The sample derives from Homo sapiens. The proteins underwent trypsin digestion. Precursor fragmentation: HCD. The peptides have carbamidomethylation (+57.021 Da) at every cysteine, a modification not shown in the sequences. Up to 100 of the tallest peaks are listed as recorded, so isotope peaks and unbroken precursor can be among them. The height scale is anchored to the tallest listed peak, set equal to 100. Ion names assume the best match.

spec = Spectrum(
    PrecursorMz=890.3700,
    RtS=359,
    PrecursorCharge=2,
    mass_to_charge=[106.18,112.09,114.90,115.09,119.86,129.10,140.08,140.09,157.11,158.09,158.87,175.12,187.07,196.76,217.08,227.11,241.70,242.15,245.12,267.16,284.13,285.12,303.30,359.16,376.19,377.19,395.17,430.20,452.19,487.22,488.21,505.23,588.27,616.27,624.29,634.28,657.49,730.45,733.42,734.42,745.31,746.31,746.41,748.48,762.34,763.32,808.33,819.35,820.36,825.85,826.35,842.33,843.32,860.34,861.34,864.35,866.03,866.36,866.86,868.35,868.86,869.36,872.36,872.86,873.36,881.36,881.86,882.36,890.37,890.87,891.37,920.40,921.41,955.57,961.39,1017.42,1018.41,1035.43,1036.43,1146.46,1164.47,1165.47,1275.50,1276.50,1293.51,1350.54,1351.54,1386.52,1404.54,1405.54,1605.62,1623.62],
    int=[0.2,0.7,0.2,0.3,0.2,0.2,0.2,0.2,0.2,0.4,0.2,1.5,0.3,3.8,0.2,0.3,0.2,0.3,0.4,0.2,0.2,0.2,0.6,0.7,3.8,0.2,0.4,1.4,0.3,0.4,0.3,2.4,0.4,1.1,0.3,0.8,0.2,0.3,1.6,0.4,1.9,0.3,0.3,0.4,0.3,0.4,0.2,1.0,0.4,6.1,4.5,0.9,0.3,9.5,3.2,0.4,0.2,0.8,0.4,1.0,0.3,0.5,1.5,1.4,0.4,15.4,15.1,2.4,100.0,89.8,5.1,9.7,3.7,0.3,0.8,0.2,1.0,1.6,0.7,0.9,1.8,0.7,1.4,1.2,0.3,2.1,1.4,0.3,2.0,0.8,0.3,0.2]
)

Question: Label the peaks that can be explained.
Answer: 175.12 [y1 +R]; 376.19 [y4 +GGS]; 505.23 [y5 +E]; 634.28 [y6 +E]; 762.34 [y7 +Q]; 819.35 [y8 +G]; 920.40 [y9 +T]; 1035.43 [y10 +D]; 1164.47 [y11 +E]; 1293.51 [y12 +E]; 1350.54 [y13 +G]; 825.85 [y16++ +GSR]; 187.07 [b2 +EG]; 430.20 [b4 +SR]; 487.22 [b5 +G]; 616.27 [b6 +E]; 745.31 [b7 +E]; 860.34 [b8 +D]; 961.39 [b9 +T]; 1018.41 [b10 +G]; 1146.46 [b11 +Q]; 1275.50 [b12 +E]; 1404.54 [b13 +E]; 1605.62 [b16 +GGS]; 157.11 [y1-H2O]; 158.09 [y1-NH3]; 245.12 [y2-NH3]; 359.16 [y4-NH3]; 488.21 [y5-NH3]; 452.19 [y9-NH3++]; 1017.42 [y10-H2O]; 842.33 [b8-H2O]; 843.32 [b8-NH3]; 588.27 [a6]; 881.36 [precursor-H2O++]; 890.37 [precursor++]; 217.08 [internal DT]; 112.09 [Imm-R-NH3]; 377.19 [y4 iso1]; 746.31 [b7 iso1]; 820.36 [y8 iso1]; 826.35 [y16++ iso1]; 861.34 [b8 iso1]; 881.86 [precursor-H2O++ iso1]; 882.36 [precursor-H2O++ iso2]; 890.87 [precursor++ iso1]; 891.37 [precursor++ iso2]; 921.41 [y9 iso1]; 1036.43 [y10 iso1]; 1165.47 [y11 iso1]; 1276.50 [b12 iso1]; 1351.54 [y13 iso1]; 1405.54 [b13 iso1]

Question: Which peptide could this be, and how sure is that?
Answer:
* EGSRGEEDTGQEEGGSR, high, 99%

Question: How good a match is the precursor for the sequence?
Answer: Expected m/z 890.3724; deviation -2.7 ppm.